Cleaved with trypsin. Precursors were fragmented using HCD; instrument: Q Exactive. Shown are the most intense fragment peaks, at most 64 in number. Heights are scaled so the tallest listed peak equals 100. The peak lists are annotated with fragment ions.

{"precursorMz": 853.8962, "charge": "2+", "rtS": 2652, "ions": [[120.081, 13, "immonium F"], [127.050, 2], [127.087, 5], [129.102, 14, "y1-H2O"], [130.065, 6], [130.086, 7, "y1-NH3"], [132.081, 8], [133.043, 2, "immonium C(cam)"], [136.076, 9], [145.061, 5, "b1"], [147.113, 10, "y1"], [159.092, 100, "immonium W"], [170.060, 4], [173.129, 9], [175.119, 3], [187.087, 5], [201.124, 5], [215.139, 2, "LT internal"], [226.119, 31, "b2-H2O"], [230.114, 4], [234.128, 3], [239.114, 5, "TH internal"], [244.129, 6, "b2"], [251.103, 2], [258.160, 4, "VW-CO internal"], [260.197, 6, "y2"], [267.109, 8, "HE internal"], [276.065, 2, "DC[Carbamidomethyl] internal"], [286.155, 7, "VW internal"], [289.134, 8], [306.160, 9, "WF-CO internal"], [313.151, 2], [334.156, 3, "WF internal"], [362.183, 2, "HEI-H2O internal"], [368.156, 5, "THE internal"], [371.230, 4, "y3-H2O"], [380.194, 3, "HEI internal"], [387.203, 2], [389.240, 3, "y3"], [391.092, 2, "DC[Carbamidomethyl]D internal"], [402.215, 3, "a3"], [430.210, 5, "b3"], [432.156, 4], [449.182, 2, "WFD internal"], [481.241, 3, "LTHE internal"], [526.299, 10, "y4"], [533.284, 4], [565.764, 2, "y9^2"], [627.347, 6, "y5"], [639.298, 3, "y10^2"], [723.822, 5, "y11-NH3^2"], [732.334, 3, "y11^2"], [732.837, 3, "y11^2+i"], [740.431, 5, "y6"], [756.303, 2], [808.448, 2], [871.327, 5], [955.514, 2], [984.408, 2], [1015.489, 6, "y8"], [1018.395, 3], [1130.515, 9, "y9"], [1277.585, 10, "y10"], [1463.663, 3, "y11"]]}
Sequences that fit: {"[Carbamyl]-TVWFDC[Carbamidomethyl]DLTHEIK": 0.90}
Mods: carbamylation on the N-terminus and carbamidomethylation on C6; Elemental formula: C76H111N19O24S; Precursor mass error: +0.5 ppm; Share of listed intensity explained: 76%; Cleavages seen: 11 of 12; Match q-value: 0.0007; Order not fixed by the main ion series: C6-D7